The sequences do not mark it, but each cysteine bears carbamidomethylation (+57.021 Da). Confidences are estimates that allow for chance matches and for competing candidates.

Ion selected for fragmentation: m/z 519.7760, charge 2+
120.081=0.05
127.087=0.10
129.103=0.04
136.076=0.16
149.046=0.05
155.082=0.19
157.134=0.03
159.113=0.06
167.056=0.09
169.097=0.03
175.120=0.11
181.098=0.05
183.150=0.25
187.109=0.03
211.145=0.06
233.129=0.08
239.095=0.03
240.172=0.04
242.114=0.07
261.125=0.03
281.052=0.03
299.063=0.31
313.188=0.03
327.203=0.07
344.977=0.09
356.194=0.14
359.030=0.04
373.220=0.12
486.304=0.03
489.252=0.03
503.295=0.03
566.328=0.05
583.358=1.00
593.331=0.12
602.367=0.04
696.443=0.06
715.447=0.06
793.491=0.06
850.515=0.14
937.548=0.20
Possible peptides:
- YCLVTLNR (prob. 0.90)
Mods: only the fixed ones
Molecular formula: C45H75N13O13S
Monoisotopic mass: 1037.5328 Da
Mass error: +4.5 ppm
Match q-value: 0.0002
Residues whose order the peaks leave open: Y1-C2, T5-N7
Interpreted peaks:
imm Y	136.08
y1	175.12
y6	715.45
y5	602.37
y4	503.30
Apparently also in the isolation window: VSGPIPLPTR (2+), giving b2 187.11, y3 373.22, y4 486.30, y5 583.36, y6 696.44, y7 793.49, y8 850.52, y9 937.55

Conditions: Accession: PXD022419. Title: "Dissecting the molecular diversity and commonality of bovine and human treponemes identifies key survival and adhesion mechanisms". Sample conditions: material: cell pellet. Digestion: trypsin. Instrument for these spectra: Q Exactive.